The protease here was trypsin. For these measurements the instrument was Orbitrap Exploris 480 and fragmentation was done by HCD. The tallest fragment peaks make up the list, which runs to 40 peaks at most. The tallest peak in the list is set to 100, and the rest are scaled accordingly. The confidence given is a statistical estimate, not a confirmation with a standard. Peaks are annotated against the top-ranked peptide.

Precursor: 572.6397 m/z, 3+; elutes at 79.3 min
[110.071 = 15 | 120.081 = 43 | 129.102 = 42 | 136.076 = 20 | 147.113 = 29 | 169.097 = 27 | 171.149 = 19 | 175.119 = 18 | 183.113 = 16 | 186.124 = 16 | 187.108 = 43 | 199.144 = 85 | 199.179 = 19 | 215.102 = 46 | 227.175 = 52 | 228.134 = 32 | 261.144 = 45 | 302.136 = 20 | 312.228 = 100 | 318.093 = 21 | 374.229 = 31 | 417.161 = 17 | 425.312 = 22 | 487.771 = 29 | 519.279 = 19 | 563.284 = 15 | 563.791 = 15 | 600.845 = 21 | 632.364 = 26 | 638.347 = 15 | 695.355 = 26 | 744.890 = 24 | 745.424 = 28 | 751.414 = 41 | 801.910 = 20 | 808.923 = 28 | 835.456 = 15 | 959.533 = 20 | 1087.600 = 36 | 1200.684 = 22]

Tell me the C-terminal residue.
K, lysine.

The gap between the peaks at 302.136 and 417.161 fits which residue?
Spacing 115.025 -> aspartate (D), residue mass 115.027.

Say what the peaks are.
215.102 -> b2; 187.108 -> a2; 129.102 -> y1-H2O; 751.414 -> y13++; 1087.600 -> y9; 147.113 -> y1; 808.923 -> y14++; 632.364 -> y5; 1200.684 -> y10; 600.845 -> y10++; 318.093 -> DSD internal; 302.136 -> b3; 519.279 -> y4; 417.161 -> b4

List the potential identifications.
VDSDVIDNLIIKEDK, probability 0.99

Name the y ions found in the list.
y1, y4, y5, y9, y10, y13 and y14.

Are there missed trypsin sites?
1, C-terminal to K12.